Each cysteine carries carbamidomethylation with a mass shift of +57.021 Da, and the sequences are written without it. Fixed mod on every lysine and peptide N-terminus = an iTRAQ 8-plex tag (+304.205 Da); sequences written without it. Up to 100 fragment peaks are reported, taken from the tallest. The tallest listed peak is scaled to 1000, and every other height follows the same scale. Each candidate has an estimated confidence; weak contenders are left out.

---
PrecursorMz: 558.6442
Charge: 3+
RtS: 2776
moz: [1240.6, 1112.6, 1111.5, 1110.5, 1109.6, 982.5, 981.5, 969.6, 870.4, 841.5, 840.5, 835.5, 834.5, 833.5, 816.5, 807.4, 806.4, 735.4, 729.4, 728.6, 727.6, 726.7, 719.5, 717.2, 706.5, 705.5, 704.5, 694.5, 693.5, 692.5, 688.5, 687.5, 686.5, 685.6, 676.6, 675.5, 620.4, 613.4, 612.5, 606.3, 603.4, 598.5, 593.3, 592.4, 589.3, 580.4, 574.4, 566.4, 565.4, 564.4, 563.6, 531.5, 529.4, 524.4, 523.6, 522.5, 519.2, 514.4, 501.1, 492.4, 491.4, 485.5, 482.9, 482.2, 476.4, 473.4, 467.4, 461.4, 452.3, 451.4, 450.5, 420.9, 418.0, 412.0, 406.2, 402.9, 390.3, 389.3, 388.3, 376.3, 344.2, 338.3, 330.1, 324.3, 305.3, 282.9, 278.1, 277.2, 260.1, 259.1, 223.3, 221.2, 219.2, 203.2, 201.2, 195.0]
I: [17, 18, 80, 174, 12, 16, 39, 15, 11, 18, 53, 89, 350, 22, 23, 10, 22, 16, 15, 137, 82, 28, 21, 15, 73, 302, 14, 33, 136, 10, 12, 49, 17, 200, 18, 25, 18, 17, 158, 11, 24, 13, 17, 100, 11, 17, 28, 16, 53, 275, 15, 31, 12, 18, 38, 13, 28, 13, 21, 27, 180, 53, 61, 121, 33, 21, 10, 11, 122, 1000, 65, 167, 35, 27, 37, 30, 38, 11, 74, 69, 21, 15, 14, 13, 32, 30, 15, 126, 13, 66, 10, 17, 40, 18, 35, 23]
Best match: ADTLEM[+15.9949]ELK
Est. probability: 99%
Other contenders: -
Mods: oxidation on M6 | Monoisotopic mass: 1672.9167 Da
Peak annotations:
* 282.9 = y2++
* 344.2 = b4-H2O++
* 376.3 = b1+
* 418.0 = b5++
* 420.9 = y4++
* 451.4 = y1+
* 452.3 = y1+ M+1
* 473.4 = b2-H2O+
* 476.4 = y5-H2O++
* 482.2 = b6-H2O++
* 485.5 = y5++
* 491.4 = b2+
* 492.4 = b2+ M+1
* 564.4 = y2+
* 565.4 = y2+ M+1
* 574.4 = b3-H2O+
* 592.4 = b3+ or y7++
* 603.4 = b8-H2O++
* 612.5 = b8++
* 675.5 = y3-H2O+
* 687.5 = b4-H2O+
* 688.5 = b4-H2O+ M+1
* 693.5 = y3+
* 694.5 = y3+ M+1
* 705.5 = b4+
* 706.5 = b4+ M+1
* 816.5 = b5-H2O+
* 834.5 = b5+
* 835.5 = b5+ M+1
* 840.5 = y4+
* 841.5 = y4+ M+1
* 981.5 = b6+
* 982.5 = b6+ M+1
* 1110.5 = b7+
* 1111.5 = b7+ M+1

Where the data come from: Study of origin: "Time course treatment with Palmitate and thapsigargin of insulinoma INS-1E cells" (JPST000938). The specimen is from Rattus rattus. Conditions of this sample: material: INS-1E insulinoma cells; strain: INS-1E. The protease used was trypsin. Instrument: LTQ Orbitrap Velos, CID. Expect fragment mass errors of up to 0.5 m/z.